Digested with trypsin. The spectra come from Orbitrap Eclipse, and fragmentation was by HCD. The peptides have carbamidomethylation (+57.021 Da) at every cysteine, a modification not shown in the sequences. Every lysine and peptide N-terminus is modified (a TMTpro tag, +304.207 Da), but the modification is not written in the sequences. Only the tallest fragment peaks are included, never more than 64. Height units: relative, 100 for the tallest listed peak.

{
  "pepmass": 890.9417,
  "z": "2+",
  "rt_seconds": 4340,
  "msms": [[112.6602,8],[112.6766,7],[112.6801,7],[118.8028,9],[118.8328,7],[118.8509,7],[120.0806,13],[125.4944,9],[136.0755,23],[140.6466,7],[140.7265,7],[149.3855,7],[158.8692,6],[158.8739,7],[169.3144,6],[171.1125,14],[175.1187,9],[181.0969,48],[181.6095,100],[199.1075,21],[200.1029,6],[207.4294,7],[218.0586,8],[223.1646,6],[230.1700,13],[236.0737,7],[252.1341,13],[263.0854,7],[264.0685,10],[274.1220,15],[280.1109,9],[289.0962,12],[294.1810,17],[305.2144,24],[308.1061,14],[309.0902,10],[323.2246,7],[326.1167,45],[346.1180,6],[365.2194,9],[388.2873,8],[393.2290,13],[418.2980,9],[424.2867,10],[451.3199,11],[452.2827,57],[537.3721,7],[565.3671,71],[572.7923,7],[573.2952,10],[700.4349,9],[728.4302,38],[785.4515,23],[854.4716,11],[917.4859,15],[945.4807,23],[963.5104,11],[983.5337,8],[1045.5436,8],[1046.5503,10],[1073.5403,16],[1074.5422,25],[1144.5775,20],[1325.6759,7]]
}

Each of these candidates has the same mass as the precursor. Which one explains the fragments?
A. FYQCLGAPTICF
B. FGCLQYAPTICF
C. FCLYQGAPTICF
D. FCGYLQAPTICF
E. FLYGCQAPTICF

E, namely FLYGCQAPTICF. b and y ion matches: 4 for A, 4 for B, 4 for C, 5 for D and 8 for E.

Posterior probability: 99%
Assigned peaks: {"120.0806": "imm. F", "136.0755": "imm. Y", "305.2144": "intact tag", "308.1061": "y2-H2O", "326.1167": "y2", "346.1180": "GCQ internal", "424.2867": "a1", "452.2827": "b1", "537.3721": "a2", "565.3671": "b2", "700.4349": "a3", "728.4302": "b3", "785.4515": "b4", "917.4859": "a5", "945.4807": "b5", "1045.5436": "a6", "1046.5503": "a6+i", "1073.5403": "b6", "1144.5775": "b7"}